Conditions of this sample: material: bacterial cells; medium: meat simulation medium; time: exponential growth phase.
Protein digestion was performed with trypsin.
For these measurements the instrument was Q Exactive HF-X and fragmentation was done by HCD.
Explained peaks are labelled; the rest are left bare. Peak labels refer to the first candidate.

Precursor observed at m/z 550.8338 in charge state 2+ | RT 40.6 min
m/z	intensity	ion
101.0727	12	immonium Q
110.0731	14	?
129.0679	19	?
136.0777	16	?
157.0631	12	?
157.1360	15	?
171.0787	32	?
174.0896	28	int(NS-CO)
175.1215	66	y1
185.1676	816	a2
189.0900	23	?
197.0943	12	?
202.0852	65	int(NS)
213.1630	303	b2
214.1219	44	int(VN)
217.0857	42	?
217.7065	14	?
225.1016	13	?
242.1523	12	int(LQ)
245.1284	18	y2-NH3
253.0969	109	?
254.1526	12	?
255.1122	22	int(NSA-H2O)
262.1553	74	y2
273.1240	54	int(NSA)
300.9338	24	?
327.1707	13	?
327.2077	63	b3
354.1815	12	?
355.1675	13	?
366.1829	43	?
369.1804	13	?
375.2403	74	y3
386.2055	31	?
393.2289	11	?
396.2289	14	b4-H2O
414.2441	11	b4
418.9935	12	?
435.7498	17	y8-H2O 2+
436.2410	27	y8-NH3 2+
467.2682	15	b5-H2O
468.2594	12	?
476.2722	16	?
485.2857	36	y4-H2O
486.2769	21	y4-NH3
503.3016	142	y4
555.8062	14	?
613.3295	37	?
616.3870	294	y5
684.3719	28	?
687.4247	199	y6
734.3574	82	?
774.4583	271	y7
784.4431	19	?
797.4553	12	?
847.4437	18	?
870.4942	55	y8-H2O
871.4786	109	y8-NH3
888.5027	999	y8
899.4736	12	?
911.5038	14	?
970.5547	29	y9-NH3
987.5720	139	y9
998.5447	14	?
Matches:
1) IVNSALQLSR, almost certain, 99%
Mods: none
Molecular formula: C47H85N15O15
Monoisotopic mass: 1099.6350 Da
Share of listed intensity explained: 84%
Bond coverage: 9 of 9
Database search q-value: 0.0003
Order not shown by the fragments: none